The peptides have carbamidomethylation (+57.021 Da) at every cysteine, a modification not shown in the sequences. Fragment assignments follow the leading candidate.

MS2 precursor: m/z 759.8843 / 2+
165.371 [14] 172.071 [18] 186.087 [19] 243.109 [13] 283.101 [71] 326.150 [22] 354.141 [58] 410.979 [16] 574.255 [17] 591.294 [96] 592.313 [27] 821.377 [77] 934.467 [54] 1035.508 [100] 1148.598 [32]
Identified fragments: 591.294 (y_5); 821.377 (y_7 +TE); 934.467 (y_8 +I); 1035.508 (y_9 +T); 1148.598 (y_10 +L); 186.087 (b_2 +QG); 283.101 (b_3-NH3); 354.141 (b_4-NH3); 172.071 (internal-GN); 243.109 (internal-GNA)
Proposed peptide: QGNALTITEPSMTR, 90%
Modified residues: none
Formula: C62H107N19O23S
Theoretical neutral mass: 1517.7508 Da
Error: +2.1 ppm
Taxon: Streptococcus pneumoniae
Residues whose order the peaks leave open: Q1-G2, N3-A4, T8-E9, P10-R14

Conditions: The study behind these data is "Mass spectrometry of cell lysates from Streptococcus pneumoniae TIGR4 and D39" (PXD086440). Species listed for the study: Streptococcus pneumoniae TIGR4 and Streptococcus pneumoniae D39. Recorded for this sample: strain: TIGR4; genotype: wild type; material: cell lysate; extract: size-exclusion fractions 4-5, >10 kDa, SDS-PAGE band. Digestion: trypsin. Instrument for these spectra: Q Exactive HF.